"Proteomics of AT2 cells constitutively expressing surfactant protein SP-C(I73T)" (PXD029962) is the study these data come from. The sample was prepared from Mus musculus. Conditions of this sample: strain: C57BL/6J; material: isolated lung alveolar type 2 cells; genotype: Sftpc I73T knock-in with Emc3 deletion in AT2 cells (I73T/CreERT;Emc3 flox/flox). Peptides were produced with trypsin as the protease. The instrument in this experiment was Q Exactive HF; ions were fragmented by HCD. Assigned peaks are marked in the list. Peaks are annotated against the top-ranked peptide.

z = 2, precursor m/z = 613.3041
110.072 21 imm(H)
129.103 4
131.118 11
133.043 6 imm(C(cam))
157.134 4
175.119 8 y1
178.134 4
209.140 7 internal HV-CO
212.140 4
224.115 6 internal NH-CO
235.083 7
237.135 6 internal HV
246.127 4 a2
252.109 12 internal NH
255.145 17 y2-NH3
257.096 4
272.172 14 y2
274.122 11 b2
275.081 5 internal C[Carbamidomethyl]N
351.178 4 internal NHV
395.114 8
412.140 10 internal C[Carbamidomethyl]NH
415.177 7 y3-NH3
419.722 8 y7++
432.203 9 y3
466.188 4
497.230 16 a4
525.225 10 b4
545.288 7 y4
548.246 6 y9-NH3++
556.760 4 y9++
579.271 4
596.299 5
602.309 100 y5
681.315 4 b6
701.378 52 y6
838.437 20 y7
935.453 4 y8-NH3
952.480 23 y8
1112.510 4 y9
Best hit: IC[Carbamidomethyl]NHVGLC[Carbamidomethyl]PR (99%)
PTMs: carbamidomethylation on C2 and carbamidomethylation on C8; Theoretical neutral mass: 1224.5856 Da; Matched intensity: 87%; Bonds covered: 9 of 9; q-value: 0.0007